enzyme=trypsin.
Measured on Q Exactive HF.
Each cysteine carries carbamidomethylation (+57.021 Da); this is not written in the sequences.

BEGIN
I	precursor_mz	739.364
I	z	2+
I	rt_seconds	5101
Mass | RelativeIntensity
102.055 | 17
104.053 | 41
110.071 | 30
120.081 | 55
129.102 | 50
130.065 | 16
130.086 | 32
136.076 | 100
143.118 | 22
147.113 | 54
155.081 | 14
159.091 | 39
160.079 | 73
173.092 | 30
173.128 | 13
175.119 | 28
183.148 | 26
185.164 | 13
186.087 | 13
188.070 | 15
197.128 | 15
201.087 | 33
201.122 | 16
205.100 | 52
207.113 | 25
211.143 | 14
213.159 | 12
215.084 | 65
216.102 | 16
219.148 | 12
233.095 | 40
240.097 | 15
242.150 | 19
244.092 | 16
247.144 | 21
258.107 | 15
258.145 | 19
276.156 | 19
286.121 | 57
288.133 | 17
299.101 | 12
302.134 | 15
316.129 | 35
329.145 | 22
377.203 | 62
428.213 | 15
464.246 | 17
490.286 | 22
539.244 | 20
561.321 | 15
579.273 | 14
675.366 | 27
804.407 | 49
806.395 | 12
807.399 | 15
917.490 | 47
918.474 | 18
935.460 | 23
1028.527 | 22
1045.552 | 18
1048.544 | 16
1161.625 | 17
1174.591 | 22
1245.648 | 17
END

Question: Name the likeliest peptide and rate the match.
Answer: MTAEQLENAITEK 99%

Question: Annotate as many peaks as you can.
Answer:
102.055  imm(E)
104.053  imm(M)
129.102  y(1)-H2O
130.086  y(1)-NH3
147.113  y(1)
205.100  a(2)
215.084  b(2)-H2O
233.095  b(2)
258.145  y(2)-H2O
276.156  y(2)
286.121  b(3)-H2O
302.134  int. TAE
329.145  int. AEQ
377.203  y(3)
428.213  int. LENA
490.286  y(4)
561.321  y(5)
675.366  y(6)
804.407  y(7)
917.490  y(8)
1028.527  y(9)-NH3
1045.552  y(9)
1174.591  y(10)

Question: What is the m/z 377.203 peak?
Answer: Identity of m/z 377.203: y(3) - the last 3 residues (TEK), charge 1+.

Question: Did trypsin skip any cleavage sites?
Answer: No missed sites.